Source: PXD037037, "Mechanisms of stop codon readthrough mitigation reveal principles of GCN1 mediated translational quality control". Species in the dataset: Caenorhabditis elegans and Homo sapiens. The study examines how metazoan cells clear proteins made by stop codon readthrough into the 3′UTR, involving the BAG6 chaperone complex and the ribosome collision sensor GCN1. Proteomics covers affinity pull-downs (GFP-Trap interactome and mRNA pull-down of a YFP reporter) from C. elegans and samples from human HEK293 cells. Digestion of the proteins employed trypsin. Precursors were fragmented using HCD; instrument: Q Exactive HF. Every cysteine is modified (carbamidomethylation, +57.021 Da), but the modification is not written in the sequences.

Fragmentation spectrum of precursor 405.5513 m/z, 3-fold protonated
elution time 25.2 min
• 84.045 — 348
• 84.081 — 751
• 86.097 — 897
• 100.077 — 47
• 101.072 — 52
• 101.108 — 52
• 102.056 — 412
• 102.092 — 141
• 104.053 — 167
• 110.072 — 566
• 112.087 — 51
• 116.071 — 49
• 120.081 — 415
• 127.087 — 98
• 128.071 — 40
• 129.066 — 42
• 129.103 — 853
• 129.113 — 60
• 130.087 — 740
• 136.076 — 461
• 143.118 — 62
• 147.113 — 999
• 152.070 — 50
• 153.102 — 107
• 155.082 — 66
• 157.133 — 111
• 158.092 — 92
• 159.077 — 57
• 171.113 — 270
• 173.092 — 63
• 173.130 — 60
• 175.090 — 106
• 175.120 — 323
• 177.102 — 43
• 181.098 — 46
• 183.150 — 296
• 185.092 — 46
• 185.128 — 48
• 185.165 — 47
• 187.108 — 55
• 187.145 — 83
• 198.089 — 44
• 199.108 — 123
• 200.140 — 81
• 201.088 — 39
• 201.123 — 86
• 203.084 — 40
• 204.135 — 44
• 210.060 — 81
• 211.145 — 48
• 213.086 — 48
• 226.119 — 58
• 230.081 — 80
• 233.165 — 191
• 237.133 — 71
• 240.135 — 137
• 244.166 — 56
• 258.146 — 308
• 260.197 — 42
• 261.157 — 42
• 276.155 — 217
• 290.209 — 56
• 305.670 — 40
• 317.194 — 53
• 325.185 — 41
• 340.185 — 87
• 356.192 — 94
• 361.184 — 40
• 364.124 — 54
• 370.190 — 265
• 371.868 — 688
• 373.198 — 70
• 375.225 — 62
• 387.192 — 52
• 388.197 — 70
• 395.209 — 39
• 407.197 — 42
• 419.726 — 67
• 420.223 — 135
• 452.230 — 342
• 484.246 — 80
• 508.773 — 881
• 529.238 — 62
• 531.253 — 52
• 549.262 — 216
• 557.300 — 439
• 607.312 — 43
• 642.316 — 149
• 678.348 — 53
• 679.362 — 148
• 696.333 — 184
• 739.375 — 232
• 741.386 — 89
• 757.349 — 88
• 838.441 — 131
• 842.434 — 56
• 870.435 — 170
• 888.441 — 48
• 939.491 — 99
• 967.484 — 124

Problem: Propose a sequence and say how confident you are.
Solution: TPLNREEVEK
Reliability: firm, 99%
Next best: nothing close

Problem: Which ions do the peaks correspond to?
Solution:
Imm-E-H2O	84.045
Imm-K-NH3	84.081
Imm-L/I	86.097
Imm-K	101.108
Imm-E	102.056
Imm-R-NH3	112.087
y(1)-H2O	129.103
Imm-R	129.113
y(1)-NH3	130.087
y(1)	147.113
a(2)	171.113
b(2)-H2O	181.098
b(2)	199.108
y(2)-H2O	258.146
y(2)	276.155
internal-PLN	325.185
b(6)^2	356.192
y(9)^3	371.868
y(3)	375.225
y(6)^2	395.209
y(7)^2	452.230
y(8)^2	508.773
internal-NREE	529.238
y(9)^2	557.300
internal-PLNREE	739.375
b(8)	939.491